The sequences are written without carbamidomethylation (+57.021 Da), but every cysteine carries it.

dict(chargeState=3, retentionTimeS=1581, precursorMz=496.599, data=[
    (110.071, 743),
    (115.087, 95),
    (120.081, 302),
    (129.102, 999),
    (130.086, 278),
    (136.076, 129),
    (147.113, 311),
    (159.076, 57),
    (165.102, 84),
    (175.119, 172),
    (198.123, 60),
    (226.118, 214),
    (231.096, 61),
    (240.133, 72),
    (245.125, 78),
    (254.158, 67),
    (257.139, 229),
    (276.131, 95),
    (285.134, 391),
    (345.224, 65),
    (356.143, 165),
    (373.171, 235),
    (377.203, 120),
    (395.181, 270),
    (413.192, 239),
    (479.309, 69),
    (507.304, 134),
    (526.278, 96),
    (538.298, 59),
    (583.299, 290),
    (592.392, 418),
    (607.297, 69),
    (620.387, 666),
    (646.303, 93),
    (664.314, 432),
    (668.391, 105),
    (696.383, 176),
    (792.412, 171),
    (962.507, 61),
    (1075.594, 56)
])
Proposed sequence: HFQLGLKGTETEK (prob. 99%)
Matched intensity: 67%
Observed mass: 1486.775 Da
Peak annotations:
110.07 Imm-H
120.08 Imm-F
129.10 y1-H2O
130.09 y1-NH3
147.11 y1
159.08 GT internal
231.10 TE internal
257.14 a2
285.13 b2
377.20 y3
395.18 b3-H2O
413.19 b3
526.28 b4
538.30 y10++
583.30 b5
607.30 y5
646.30 y6-H2O
664.31 y6
668.39 a6
696.38 b6
792.41 y7
962.51 y9
1075.59 y10

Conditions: Sample conditions: run type: standard. Fragmentation was done with HCD. Sample: chemically synthesised peptides.